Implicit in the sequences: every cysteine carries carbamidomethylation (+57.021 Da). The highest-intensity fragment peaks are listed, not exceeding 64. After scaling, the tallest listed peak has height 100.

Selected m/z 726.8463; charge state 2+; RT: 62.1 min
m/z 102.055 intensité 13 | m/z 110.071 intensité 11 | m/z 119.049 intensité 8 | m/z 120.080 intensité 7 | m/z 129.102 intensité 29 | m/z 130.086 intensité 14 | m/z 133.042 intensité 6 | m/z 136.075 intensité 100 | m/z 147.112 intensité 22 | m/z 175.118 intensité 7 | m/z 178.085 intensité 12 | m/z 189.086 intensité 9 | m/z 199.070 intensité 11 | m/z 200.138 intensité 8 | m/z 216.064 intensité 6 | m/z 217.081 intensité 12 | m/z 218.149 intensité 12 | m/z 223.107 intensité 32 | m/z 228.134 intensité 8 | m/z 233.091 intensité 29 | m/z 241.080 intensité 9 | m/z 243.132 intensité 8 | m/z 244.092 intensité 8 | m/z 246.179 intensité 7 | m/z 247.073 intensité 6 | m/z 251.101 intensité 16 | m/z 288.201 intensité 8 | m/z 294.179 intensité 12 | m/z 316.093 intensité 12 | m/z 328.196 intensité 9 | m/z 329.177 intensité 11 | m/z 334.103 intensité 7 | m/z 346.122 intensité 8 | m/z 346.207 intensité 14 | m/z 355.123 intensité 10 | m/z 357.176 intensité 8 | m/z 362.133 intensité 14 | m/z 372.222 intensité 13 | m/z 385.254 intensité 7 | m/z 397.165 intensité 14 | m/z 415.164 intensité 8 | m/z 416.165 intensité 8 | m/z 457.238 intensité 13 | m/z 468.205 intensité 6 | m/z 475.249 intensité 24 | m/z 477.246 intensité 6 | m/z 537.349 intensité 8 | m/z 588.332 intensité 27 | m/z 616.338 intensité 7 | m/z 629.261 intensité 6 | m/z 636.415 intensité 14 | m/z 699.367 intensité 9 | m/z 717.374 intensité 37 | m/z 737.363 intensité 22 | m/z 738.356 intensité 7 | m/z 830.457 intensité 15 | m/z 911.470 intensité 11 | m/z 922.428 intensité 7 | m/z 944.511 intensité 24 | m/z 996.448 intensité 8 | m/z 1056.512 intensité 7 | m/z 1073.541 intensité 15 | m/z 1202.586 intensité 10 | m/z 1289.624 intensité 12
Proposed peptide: YSEENLEIEQAK (prob. 0.99)
PTMs: none | Matched intensity: 65% | Cleavages seen: 10 of 11
Annotated peaks:
E immonium: 102.055
y1-H2O: 129.102
y1-NH3: 130.086
Y immonium: 136.075
y1: 147.112
int(SE-CO): 189.086
int(SE-H2O): 199.070
y2-H2O: 200.138
int(SE): 217.081
y2: 218.149
a2: 223.107
int(NL): 228.134
b2-H2O: 233.091
int(LE): 243.132
int(EN): 244.092
b2: 251.101
y3-H2O: 328.196
y3-NH3: 329.177
int(SEE): 346.122
y3: 346.207
int(ENL): 357.176
b3-H2O: 362.133
y4-H2O: 457.238
y4: 475.249
y5: 588.332
y6-H2O: 699.367
y6: 717.374
y7: 830.457
y9-NH3: 1056.512
y9: 1073.541
y10: 1202.586
y11: 1289.624

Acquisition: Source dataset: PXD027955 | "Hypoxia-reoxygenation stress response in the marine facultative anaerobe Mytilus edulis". The sample is from Mytilus edulis. Sample conditions: material: digestive gland mitochondria; extract: phosphoprotein enrichment; treatment: hypoxia-reoxygenation (10 min anoxia, 15 min reoxygenation). The peptides result from digestion with trypsin. Measurements were performed with Q Exactive as the instrument.